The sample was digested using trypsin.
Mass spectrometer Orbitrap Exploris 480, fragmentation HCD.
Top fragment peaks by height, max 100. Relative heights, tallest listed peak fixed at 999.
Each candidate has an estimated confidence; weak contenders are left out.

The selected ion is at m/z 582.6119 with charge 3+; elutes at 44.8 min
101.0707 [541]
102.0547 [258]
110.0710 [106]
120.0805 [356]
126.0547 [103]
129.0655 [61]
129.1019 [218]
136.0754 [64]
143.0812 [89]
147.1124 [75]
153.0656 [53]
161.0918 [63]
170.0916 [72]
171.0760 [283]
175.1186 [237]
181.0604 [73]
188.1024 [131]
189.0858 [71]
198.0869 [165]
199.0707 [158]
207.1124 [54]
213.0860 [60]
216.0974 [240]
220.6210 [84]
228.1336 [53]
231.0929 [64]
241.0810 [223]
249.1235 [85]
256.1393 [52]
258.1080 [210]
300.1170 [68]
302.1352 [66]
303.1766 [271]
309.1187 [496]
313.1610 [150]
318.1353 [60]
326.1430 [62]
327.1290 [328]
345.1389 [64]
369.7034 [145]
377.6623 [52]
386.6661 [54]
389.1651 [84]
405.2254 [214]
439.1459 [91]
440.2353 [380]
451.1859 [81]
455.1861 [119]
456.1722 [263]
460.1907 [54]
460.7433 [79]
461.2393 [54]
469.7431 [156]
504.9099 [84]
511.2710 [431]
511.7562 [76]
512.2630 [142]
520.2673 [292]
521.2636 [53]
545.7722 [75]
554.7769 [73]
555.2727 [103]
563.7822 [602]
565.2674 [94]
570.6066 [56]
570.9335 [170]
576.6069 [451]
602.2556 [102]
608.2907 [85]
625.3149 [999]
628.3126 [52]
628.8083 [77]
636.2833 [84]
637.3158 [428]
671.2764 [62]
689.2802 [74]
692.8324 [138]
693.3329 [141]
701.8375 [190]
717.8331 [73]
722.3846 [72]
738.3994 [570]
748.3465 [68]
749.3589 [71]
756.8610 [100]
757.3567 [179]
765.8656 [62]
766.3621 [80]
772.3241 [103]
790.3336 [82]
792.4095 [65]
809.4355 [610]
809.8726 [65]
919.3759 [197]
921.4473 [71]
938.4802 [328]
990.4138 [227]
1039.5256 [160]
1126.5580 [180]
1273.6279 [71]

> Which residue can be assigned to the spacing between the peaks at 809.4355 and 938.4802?
The spacing comes out at 129.0447. That corresponds to glutamate (E), residue mass 129.0426.

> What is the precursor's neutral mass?
Mass (neutral) 1744.814 Da, computed as (m/z − 1.00728) × 3.

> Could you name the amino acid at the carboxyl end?
It is arginine (R).

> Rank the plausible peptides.
QSQEFSTEALNAHQR (prob. 0.99)

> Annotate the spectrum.
a_1	101.0707
imm(E)	102.0547
imm(H)	110.0710
imm(F)	120.0805
internal-ST-CO	161.0918
internal-ST-H2O	171.0760
y_1	175.1186
a_2	188.1024
internal-ST	189.0858
b_2-H2O	198.0869
b_2-NH3	199.0707
b_2	216.0974
y_3++	220.6210
internal-LN	228.1336
y_4++	256.1393
internal-QE	258.1080
internal-TEA	302.1352
y_2	303.1766
y_5++	313.1610
b_3-H2O	326.1430
b_3-NH3	327.1290
internal-SQE	345.1389
y_6++	369.7034
internal-STEA	389.1651
y_7++	405.2254
y_3	440.2353
b_4-H2O	455.1861
b_4-NH3	456.1722
y_8++	469.7431
y_4	511.2710
y_9-NH3++	511.7562
y_9++	520.2673
y_10-H2O++	554.7769
y_10-NH3++	555.2727
y_10++	563.7822
p-H2O+++	576.6069
b_5-H2O	602.2556
y_5-NH3	608.2907
y_5	625.3149
y_11-H2O++	628.3126
y_11-NH3++	628.8083
y_11++	637.3158
y_12-H2O++	692.8324
y_12-H2O++ isotope	693.3329
y_12++	701.8375
y_6	738.3994
y_13-H2O++	756.8610
y_13-NH3++	757.3567
y_13++	765.8656
y_13++ isotope	766.3621
b_7-H2O	790.3336
y_7-NH3	792.4095
y_7	809.4355
b_8-H2O	919.3759
y_8-NH3	921.4473
y_8	938.4802
b_9-H2O	990.4138
y_9	1039.5256
y_10	1126.5580
y_11	1273.6279